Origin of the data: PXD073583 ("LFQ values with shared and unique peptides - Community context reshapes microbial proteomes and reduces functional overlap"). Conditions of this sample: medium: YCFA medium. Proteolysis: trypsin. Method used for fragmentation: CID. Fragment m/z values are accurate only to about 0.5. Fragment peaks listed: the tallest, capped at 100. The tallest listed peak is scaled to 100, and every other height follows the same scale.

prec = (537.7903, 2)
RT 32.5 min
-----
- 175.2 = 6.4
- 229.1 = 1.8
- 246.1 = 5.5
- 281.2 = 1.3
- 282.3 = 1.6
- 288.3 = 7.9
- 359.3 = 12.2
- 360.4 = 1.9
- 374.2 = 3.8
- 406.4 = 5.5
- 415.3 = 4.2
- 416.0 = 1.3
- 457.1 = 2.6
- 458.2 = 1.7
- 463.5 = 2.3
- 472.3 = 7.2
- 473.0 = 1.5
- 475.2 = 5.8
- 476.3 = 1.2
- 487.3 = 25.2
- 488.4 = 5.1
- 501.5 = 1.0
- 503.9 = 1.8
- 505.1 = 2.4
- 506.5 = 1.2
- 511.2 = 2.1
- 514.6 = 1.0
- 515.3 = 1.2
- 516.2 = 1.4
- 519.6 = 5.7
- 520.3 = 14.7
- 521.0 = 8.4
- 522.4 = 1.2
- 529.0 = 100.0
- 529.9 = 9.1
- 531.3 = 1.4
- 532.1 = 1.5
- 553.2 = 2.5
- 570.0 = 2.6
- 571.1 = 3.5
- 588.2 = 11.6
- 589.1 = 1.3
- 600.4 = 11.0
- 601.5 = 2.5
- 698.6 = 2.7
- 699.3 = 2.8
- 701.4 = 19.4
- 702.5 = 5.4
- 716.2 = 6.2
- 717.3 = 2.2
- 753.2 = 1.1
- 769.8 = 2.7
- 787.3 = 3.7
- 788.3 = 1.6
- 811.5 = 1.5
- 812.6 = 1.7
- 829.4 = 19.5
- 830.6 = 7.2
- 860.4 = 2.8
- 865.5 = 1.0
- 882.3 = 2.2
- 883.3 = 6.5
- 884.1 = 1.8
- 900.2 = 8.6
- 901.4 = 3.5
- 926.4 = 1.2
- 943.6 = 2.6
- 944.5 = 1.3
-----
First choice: MNQTLQALR
Assignment confidence: confident
Molecular formula: C44H79N15O14S
Precursor mass error: +0.8 ppm
Share of listed intensity explained: 71%
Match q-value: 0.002
Protein match: Pyruvate:ferredoxin oxidoreductase (SAMN02745229_01393, A0A1M5XY24)
Protein's organism: Butyrivibrio fibrisolvens
Specificity: one end was not made by the enzyme
Stretches of unproven order: none
Identified fragments: 529.0 = p-H2O^2, 487.3 = y4, 829.4 = y7, 701.4 = y6, 359.3 = y3, 588.2 = b5, 600.4 = y5, 288.3 = y2, 830.6 = y7 M+1, 472.3 = y8^2, 175.2 = y1, 716.2 = b6, 475.2 = b4, 246.1 = b2, 702.5 = y6 M+1, 488.4 = y4 M+1, 415.3 = y7^2, 374.2 = b3, 787.3 = b7, 699.3 = b6-NH3, 457.1 = b4-H2O, 943.6 = y8, 601.5 = y5 M+1, 717.3 = b6 M+1, 360.4 = y3 M+1, 788.3 = b7 M+1, 589.1 = b5 M+1, 944.5 = y8 M+1, 476.3 = b4 M+1